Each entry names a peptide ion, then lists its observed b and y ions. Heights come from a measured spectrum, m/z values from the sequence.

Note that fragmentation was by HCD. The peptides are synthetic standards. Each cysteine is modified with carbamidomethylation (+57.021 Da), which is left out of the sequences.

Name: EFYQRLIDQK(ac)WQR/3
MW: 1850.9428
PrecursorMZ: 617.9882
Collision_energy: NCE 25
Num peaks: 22
175.119 120 y1
245.132 40 y3^2
277.118 80 b2
303.178 160 y2
330.185 40 y4^2
394.214 40 y5^2
419.216 30 b6^2
451.728 80 y6^2
489.257 480 y3
508.270 30 y7^2
533.272 30 b8^2
642.862 440 y9^2
659.362 270 y4
706.891 420 y10^2
787.421 220 y5
788.423 999 y11^2
837.425 30 b6
861.957 60 y12^2
902.448 619 y6
1015.532 70 y7
1065.536 40 b8
1193.595 60 b9

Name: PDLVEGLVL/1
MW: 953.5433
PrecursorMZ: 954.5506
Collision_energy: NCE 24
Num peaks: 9
213.087 10 b2
326.171 80 b3
425.239 170 b4
530.318 70 y5
554.282 250 b5
611.304 130 b6
629.387 20 y6
724.388 819 b7
823.456 999 b8

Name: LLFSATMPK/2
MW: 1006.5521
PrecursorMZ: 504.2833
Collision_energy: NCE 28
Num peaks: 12
147.113 140 y1
227.175 330 b2
244.166 210 y2
375.206 50 y3
391.199 40 y7^2
447.741 30 y8^2
476.254 80 y4
547.291 70 y5
634.323 290 y6
764.401 100 b7
781.391 999 y7
894.475 160 y8

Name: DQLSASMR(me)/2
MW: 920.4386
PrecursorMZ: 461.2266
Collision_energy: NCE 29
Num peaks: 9
189.135 70 y1
244.093 719 b2
320.175 40 y2
357.177 60 b3
407.207 140 y3
444.209 20 b4
478.244 230 y4
565.276 999 y5
678.360 869 y6

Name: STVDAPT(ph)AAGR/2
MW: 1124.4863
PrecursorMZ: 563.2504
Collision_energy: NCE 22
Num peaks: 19
175.119 20 y1
189.087 290 b2
232.140 80 y2
278.118 90 y5^2
288.155 70 b3
303.178 90 y3
326.644 60 y6^2
362.163 90 y7^2
374.215 60 y4
403.182 240 b4
419.676 30 y8^2
469.211 679 y9^2
474.219 310 b5
519.734 30 y10^2
555.229 40 y5
652.281 999 y6
723.319 360 y7
838.345 959 y8
937.414 290 y9

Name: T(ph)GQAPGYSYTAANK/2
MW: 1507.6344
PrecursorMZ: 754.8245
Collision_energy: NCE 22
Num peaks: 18
147.113 20 y1
261.156 40 y2
332.193 30 y3
367.101 529 b3
403.230 30 y4
438.138 210 b4
504.278 30 y5
536.259 50 y10^2
571.777 70 y11^2
635.807 10 y12^2
667.341 30 y6
842.308 10 b8
917.436 30 y8
974.458 30 y9
1071.510 999 y10
1142.548 380 y11
1248.493 10 b12
1327.628 20 y13

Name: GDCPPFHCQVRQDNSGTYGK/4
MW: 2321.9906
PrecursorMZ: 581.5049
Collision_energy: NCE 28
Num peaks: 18
147.113 20 y1
173.056 60 b2
204.134 30 y2
333.086 90 b3
367.198 10 y3
525.267 10 y5
550.586 30 y14^3
563.268 30 y10^2
599.609 30 y15^3
612.299 10 y6
631.960 250 y16^3
664.311 999 y17^3
717.655 150 y18^3
726.342 20 y7
756.847 40 y13^2
825.376 30 y14^2
898.910 30 y15^2
947.437 60 y16^2